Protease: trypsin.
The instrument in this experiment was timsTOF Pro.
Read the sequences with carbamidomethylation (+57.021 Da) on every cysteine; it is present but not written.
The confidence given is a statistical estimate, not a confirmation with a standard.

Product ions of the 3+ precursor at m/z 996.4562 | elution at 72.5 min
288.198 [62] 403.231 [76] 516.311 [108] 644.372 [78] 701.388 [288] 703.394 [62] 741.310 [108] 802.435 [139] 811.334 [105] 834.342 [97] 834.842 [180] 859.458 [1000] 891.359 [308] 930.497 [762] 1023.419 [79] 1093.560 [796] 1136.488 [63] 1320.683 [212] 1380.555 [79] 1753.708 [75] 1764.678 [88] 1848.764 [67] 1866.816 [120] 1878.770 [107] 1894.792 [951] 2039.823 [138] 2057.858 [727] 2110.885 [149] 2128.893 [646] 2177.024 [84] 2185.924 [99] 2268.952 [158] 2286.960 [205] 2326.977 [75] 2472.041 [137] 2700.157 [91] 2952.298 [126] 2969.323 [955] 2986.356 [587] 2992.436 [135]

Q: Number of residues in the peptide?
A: Its length is 26 residues.

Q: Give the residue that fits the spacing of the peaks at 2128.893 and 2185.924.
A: The two peaks differ by 57.031; this matches glycine (G), residue mass 57.021.

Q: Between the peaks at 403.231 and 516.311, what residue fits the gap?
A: Observed difference: 113.080. Matching residue: leucine or isoleucine (L/I). Residue mass: 113.084.

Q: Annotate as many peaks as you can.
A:
288.198	y2
403.231	y3
516.311	y4
644.372	y5
701.388	y6
741.310	b12²⁺
802.435	y7
811.334	b6
834.342	b14²⁺
834.842	b14²⁺ iso1
859.458	y8
891.359	b15²⁺
930.497	y9
1093.560	y10
1136.488	b9
1320.683	y12
1380.555	b11
1764.678	b15-NH3
1894.792	b16
2057.858	b17
2110.885	b18-H2O
2128.893	b18
2177.024	y20
2185.924	b19
2268.952	b20-H2O
2286.960	b20
2326.977	b21-NH3
2472.041	b22
2700.157	b24

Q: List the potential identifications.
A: CVWNHNPDLEDTGENLYAGTGQLDLR
ID confidence: 99%